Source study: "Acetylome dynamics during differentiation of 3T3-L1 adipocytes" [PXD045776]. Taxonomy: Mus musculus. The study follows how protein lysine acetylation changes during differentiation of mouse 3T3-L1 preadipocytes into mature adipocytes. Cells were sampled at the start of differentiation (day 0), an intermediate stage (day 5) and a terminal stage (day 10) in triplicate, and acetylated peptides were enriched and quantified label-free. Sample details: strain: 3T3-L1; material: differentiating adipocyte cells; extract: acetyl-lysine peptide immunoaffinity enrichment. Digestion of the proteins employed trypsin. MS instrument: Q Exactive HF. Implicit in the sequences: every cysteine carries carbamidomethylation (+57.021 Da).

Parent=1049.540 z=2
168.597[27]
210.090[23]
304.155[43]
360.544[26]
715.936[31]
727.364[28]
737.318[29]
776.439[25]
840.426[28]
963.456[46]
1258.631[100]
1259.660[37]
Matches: {"FGK(+42.01)HGGTIPVVPTAEFQDR": "60%"}
Observed mass: 2097.065 Da
Fragment assignments: y11 = 1258.631; y8 = 963.456; b7 = 727.364; b8 = 840.426